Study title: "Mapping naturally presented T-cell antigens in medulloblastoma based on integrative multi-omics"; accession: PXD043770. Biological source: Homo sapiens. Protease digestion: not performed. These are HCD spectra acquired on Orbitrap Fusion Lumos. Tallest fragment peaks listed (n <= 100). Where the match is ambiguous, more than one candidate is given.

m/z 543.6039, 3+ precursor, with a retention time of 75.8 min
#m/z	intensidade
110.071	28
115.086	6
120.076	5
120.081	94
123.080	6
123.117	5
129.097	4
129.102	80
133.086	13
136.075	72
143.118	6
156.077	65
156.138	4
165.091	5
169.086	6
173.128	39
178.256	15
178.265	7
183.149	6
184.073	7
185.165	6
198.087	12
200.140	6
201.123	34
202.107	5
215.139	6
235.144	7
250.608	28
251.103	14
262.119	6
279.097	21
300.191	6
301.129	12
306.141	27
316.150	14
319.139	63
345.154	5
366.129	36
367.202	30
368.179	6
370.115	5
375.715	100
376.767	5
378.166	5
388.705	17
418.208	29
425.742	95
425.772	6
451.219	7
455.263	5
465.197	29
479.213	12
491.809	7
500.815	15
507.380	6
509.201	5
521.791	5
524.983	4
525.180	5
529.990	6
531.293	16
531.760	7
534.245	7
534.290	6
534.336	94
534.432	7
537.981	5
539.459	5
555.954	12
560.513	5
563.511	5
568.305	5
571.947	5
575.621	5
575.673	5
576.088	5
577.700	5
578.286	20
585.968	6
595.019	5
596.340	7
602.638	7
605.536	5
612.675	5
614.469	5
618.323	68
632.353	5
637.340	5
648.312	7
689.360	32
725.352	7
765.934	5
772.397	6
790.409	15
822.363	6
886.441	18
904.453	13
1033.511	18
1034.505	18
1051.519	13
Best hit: ISDYVFNTASLVYH
Certainty: almost certain, 99%
Modified residues: none
Calculated monoisotopic mass: 1627.7882 Da
Mass error: +1.0 ppm
Source protein: Lipopolysaccharide-binding protein (LBP, P18428)
Protein positions: 281-294
Taxon: Homo sapiens
Order not shown by the fragments: I1-S2
Fragment assignments: y1 at 156.077 | y2 at 319.139 | y3 at 418.208 | y4 at 531.293 | y5 at 618.323 | y6 at 689.360 | y7 at 790.409 | y8 at 904.453 | y9 at 1051.519 | b2 at 201.123 | b3 at 316.150 | b4 at 479.213 | b5 at 578.286 | b6 at 725.352 | y2-H2O at 301.129 | y7-H2O at 772.397 | y8-H2O at 886.441 | y9-H2O at 1033.511 | b7-NH3 at 822.363 | a2 at 173.128 | a4 at 451.219 | int(DY-CO) at 251.103 | int(FN) at 262.119 | int(DY) at 279.097 | int(SLV) at 300.191 | int(SDY) at 366.129 | int(DYV) at 378.166 | int(SDYV) at 465.197 | imm H at 110.071 | imm F at 120.081 | imm Y at 136.075